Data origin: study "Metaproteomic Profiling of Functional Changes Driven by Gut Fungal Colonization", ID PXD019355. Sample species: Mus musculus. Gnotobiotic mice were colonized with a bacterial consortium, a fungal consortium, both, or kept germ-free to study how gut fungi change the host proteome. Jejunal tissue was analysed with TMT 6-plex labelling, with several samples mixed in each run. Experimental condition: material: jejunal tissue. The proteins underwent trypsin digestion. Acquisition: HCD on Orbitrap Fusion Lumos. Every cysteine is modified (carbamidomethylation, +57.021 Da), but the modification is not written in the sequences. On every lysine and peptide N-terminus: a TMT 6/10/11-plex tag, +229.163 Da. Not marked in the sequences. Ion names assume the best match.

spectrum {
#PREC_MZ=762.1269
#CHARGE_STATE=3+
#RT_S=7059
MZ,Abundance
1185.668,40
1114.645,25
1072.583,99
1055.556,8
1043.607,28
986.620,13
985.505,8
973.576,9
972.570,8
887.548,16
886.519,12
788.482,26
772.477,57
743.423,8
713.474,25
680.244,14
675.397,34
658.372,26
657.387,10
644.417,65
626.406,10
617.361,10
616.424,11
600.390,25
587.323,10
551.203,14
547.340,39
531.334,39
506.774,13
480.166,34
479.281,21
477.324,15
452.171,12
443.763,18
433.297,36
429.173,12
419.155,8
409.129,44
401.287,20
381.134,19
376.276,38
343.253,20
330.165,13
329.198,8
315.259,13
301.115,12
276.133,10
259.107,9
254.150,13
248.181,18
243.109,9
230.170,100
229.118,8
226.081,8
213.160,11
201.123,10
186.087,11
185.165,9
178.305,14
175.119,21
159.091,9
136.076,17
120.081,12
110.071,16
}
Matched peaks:
ion	m/z
y1	376.276
y2	433.297
y3	547.340
y4	675.397
y5	788.482
y6	887.548
y7	986.620
b1	343.253
b3	531.334
b4	644.417
b5	772.477
b6	886.519
b8	1072.583
b9	1185.668
y4-H2O	657.387
y4-NH3	658.372
b4-H2O	626.406
b8-NH3	1055.556
a1	315.259
a4	616.424
int(IV-CO)	185.165
int(NA)	186.087
int(DL-CO)	201.123
int(IV)	213.160
int(DL)	229.118
int(QN)	243.109
int(NAD)	301.115
int(QNAD)	429.173
cleaved tag	230.170
Likeliest peptide: LSTIQNADLIVVIQNGK (confidence 99%)
Modifications: only the fixed ones; Chemical formula: C96[13C]8H180N24[15N]2O30; Monoisotopic mass: 2283.3568 Da; Precursor error: +0.9 ppm; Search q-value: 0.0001; Protein's organism: Mus musculus; Measured neutral mass: 2283.359 Da; Residues whose order the peaks leave open: S2-T3, A7-D8